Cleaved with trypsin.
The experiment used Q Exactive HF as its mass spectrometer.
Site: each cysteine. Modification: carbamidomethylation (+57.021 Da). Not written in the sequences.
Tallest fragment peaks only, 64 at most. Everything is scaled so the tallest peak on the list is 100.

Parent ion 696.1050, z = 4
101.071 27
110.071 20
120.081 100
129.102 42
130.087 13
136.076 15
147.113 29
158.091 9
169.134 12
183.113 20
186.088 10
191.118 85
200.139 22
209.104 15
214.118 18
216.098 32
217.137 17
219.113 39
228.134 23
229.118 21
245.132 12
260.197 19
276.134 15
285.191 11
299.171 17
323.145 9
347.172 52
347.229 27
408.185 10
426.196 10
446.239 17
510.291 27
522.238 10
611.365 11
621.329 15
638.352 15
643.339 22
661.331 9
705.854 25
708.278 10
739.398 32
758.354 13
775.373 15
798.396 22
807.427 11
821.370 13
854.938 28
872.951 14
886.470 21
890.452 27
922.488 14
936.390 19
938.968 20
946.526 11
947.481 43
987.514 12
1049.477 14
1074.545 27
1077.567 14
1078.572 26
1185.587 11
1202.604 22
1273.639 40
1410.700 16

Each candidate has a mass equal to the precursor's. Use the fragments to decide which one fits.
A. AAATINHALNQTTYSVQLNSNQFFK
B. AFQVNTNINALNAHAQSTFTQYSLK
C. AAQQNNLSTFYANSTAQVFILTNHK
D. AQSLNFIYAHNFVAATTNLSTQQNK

B = AFQVNTNINALNAHAQSTFTQYSLK. Matched b and y ion counts: 2 for A, 22 for B, 1 for C and 2 for D.

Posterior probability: 99%
Marked peaks: 101.07 imm(Q), 110.07 imm(H), 120.08 imm(F), 129.10 y1-H2O, 130.09 y1-NH3, 136.08 imm(Y), 147.11 y1, 158.09 internal-NA-CO, 186.09 internal-NA, 191.12 a2, 200.14 internal-QV-CO, 209.10 internal-AH, 214.12 internal-VN, 216.10 internal-NT, 219.11 b2, 228.13 internal-QV, 260.20 y2, 276.13 internal-FQ, 299.17 internal-INA, 323.15 internal-NAH, 347.17 b3, 347.23 y3, 446.24 b4, 510.29 y4, 621.33 y5-NH3, 638.35 y5, 661.33 b6, 705.85 y12^2, 739.40 y6, 758.35 b7-NH3, 775.37 b7, 798.40 y14^2, 854.94 y15^2, 886.47 y7, 890.45 y16^2, 938.97 y17-NH3^2, 947.48 y17^2, 987.51 y8, 1074.55 y9, 1185.59 y10-NH3, 1202.60 y10, 1273.64 y11, 1410.70 y12